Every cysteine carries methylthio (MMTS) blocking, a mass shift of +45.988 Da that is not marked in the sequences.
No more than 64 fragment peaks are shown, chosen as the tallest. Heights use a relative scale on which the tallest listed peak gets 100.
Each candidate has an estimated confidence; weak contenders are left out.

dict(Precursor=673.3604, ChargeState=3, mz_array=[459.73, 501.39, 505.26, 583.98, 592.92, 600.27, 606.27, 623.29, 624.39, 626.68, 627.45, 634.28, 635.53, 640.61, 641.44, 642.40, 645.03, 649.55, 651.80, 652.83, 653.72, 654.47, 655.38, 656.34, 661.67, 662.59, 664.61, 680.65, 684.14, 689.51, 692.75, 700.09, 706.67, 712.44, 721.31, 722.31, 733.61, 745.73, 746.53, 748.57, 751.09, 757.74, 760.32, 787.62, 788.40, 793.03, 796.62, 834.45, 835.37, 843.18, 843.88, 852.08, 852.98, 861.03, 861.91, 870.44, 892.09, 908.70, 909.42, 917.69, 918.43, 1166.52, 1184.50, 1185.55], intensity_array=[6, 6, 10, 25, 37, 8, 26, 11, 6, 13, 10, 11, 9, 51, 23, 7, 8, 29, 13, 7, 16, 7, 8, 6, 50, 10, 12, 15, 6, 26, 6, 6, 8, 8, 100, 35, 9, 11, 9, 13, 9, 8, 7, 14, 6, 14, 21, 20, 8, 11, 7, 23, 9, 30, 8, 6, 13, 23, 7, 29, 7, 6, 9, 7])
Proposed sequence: ALLETIAKENTISEATDAK
Confidence: 99%
PTMs: none
Calculated mass: 2017.0579 Da
Mass error: +0.7 ppm
Explained intensity: 54%
Bond coverage: 10 of 18
Neutral mass: 2017.059 Da
Peak labels: 505.26 [y5+]; 583.98 [b11-H2O++]; 592.92 [b11++]; 634.28 [y6+]; 640.61 [b12-H2O++]; 649.55 [b12++]; 653.72 [y12++]; 689.51 [y13++]; 712.44 [b7+]; 721.31 [y7+]; 722.31 [y7+ isotope]; 748.57 [b14-H2O++]; 757.74 [b14++]; 793.03 [b15++]; 796.62 [y15++]; 834.45 [y8+]; 835.37 [y8+ isotope]; 861.03 [y16++]; 892.09 [b17-H2O++]; 917.69 [y17++]; 918.43 [y9-NH3+]; 1184.50 [b11+]; 1185.55 [b11+ isotope]

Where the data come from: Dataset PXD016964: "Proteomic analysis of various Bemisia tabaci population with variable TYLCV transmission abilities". Sampled organism(s): Bemisia tabaci. Experimental condition: material: whole adult insects; medium: cotton seedlings. The digestion used trypsin. Spectra were acquired on LTQ Orbitrap Velos. Expect fragment mass errors of up to 0.5 m/z.